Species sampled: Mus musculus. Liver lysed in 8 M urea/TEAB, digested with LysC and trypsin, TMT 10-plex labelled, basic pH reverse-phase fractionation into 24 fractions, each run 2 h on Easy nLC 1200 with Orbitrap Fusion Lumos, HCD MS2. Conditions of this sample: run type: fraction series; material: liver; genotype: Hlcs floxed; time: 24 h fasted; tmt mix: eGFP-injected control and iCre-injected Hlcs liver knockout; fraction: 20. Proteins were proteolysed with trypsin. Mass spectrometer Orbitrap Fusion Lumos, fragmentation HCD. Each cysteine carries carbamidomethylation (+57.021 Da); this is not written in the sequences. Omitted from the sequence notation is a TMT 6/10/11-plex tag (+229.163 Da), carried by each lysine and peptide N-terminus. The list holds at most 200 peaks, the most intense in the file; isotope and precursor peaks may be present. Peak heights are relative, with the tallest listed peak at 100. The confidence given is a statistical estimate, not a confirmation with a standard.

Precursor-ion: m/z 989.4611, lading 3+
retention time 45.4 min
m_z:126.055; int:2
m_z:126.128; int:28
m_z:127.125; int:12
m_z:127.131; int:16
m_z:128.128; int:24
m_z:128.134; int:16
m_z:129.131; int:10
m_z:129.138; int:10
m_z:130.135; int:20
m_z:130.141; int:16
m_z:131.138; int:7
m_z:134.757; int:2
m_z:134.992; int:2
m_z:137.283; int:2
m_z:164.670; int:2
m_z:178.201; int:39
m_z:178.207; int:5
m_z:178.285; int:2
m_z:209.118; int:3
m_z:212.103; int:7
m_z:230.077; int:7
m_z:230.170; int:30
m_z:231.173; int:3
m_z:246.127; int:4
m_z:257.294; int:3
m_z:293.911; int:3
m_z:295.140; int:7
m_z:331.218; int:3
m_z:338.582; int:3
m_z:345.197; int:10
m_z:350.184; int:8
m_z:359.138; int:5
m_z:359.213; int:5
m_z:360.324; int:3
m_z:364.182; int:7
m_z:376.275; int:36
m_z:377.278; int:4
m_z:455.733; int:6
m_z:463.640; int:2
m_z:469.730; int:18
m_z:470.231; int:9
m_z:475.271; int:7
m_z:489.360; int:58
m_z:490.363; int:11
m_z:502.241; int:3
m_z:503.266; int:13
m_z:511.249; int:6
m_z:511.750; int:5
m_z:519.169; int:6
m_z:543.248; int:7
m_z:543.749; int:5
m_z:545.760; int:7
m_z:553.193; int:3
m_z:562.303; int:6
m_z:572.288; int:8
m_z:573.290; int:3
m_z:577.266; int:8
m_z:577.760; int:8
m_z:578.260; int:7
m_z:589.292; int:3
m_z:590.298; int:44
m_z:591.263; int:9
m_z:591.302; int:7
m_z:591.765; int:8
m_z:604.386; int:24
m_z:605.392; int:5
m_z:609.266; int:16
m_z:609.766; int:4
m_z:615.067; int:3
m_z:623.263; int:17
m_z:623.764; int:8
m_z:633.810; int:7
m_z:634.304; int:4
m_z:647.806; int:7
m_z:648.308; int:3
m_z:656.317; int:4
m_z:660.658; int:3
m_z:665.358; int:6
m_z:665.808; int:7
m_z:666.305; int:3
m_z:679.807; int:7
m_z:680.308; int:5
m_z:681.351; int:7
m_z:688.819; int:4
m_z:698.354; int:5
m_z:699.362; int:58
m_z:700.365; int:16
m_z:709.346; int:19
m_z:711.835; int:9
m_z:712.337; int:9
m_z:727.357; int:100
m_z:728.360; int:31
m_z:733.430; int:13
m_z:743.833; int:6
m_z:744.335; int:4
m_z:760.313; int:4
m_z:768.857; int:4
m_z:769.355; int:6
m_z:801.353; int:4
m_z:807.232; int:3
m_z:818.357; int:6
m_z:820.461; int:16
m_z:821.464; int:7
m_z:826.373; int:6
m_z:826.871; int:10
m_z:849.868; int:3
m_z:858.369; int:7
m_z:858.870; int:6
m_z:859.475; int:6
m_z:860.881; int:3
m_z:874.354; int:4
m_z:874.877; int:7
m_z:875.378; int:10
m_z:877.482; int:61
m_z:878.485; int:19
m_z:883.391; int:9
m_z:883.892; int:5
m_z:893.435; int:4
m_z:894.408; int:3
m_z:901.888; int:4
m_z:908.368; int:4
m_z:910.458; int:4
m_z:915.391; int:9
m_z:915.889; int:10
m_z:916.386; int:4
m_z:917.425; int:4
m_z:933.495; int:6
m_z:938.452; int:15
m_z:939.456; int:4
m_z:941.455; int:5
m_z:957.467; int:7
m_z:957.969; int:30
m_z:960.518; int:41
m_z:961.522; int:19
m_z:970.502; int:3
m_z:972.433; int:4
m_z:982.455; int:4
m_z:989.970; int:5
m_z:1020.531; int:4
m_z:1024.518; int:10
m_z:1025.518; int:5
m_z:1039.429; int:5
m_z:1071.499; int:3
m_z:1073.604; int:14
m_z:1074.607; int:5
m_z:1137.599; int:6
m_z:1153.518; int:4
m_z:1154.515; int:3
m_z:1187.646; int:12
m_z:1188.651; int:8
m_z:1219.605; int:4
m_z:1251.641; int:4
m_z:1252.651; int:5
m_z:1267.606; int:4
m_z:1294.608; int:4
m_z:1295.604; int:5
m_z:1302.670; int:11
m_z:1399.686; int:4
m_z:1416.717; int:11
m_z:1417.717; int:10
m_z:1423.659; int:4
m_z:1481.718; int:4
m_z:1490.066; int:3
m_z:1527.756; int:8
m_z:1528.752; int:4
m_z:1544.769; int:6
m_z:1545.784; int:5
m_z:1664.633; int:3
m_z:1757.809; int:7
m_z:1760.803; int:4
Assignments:
y1	376.28
y2	489.36
y3	604.39
y4	733.43
y5	820.46
y6	877.48
y7	1024.52
y8	1137.60
y9	1251.64
y14^2+	941.46
b1	345.20
b3	503.27
b4	590.30
b5	727.36
b5^2+	364.18
b7	938.45
b7^2+	469.73
b8^2+	543.25
b9^2+	623.26
b10^2+	679.81
b11^2+	743.83
b13^2+	858.37
b14^2+	915.39
y6-18	859.48
y7-64	960.52
y8-64	1073.60
y9-64	1187.65
y10-64	1302.67
y11-64	1416.72
y12-64	1544.77
b4-18	572.29
b5-18	709.35
b10-64	1294.61
a3	475.27
a4	562.30
a5	699.36
a7	910.46
PN internal	212.10
ND internal	230.08
PNM(+15.99) internal	359.14
PNM(+15.99)C internal	519.17
PNM(+15.99)CLQ internal	760.31
intact tag	230.17
reporter ion	126.13
reporter ion	127.13
reporter ion	127.13
reporter ion	128.13
reporter ion	128.13
reporter ion	129.13
reporter ion	129.14
reporter ion	130.14
reporter ion	130.14
reporter ion	131.14
intact tag iso1	231.17
y1 iso1	377.28
b7^2+ iso1	470.23
y2 iso1	490.36
b8^2+ iso1	543.75
b4-18 iso1	573.29
b4 iso1	591.30
y3 iso1	605.39
b9^2+ iso1	623.76
b10^2+ iso1	680.31
a5 iso1	700.37
b5 iso1	728.36
b11^2+ iso1	744.34
y5 iso1	821.46
b13^2+ iso1	858.87
y6 iso1	878.49
b14^2+ iso1	915.89
b14^2+ iso2	916.39
b7 iso1	939.46
y7-64 iso1	961.52
y7 iso1	1025.52
y8-64 iso1	1074.61
y9-64 iso1	1188.65
y9 iso1	1252.65
b10-64 iso1	1295.60
y11-64 iso1	1417.72
y12-64 iso1	1545.78
Peptide call: DGTSHPNM(+15.99)CLQNDNLM(+15.99)GSEDLK 99%
PTMs: oxidation on M8 and oxidation on M16
Calculated mass: 2965.3622 Da
Bonds covered: 18 of 21
Organism: Mus musculus
Neutral mass: 2965.361 Da
Stretches of unproven order: G2-T3, P6-N7, N12-D13